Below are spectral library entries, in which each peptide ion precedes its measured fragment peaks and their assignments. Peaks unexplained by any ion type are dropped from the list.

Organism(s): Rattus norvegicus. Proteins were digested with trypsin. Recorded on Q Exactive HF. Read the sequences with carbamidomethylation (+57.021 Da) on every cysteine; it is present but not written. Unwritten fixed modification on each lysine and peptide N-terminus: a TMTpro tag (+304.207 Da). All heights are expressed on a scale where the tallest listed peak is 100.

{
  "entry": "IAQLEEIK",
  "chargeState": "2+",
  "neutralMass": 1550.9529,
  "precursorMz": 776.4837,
  "MZ": [305.214,390.303,418.298,451.320,489.335,564.403,617.394,693.446,730.478,822.489,859.520,935.572,988.563,1063.630,1101.649,1134.669,1551.956],
  "y": [32,23,52,53,25,22,37,21,22,23,30,23,53,14,27,37,100],
  "ann": ["whole tag","a1","b1","y1","b2","y2","b3","y3","b4","y4","b5","y5","b6","y6","b7","y7","precursor"]
}
Conf.: high, 99%

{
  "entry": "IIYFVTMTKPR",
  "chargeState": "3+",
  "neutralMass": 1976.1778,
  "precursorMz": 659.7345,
  "MZ": [120.081,136.076,272.172,305.214,390.304,418.298,531.382,694.446,805.521,841.514,936.561,1037.610,1136.678,1283.747,1446.810,1559.893,1977.185],
  "y": [19,11,10,13,10,33,21,27,10,20,11,35,30,30,47,41,100],
  "ann": ["imm. F","imm. Y","y2","whole tag","a1","b1","b2","b3","y4","b4","y5","y6","y7","y8","y9","y10","precursor"]
}
Conf.: high, 99%

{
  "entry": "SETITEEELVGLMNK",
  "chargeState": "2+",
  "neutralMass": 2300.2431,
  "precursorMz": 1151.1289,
  "MZ": [305.214,392.246,451.319,521.288,565.362,622.336,696.403,707.425,717.410,735.420,809.487,836.467,849.483,866.508,947.499,965.507,965.577,1078.661,1094.553,1195.600,1207.703,1223.595,1308.684,1336.672,1435.748,1465.789,1492.769,1566.835,1605.853,1850.929],
  "y": [19,13,29,19,36,37,44,12,7,46,16,26,5,100,9,27,32,22,36,8,14,82,8,63,51,8,25,18,14,6],
  "ann": ["whole tag","b1","y1","b2","y2","b3","y3","a4","b4-18","b4","y4","b5","y5-17","y5","b6-18","b6","y6","y7","b7","a8","y8","b8","a9","b9","b10","y10","b11","y11","b12","b14"]
}
Conf.: high, 99%

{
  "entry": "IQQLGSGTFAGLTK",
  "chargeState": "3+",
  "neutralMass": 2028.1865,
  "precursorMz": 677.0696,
  "MZ": [120.081,305.214,418.298,451.320,546.357,552.367,665.451,674.415,704.463,722.473,759.507,775.501,787.499,793.510,844.521,931.552,940.578,970.563,988.574,1071.611,1089.622,1218.679,1364.749],
  "y": [63,10,27,73,42,91,18,100,11,78,7,7,79,36,52,24,10,12,15,54,31,8,7],
  "ann": ["imm. F","whole tag","b1","y1","b2","y2","y3","b3","y4-18","y4","a4","y5-18","b4","y5","b5","b6","y6","b7-18","b7","b8-18","b8","b9-18","b11"]
}
Conf.: high, 99%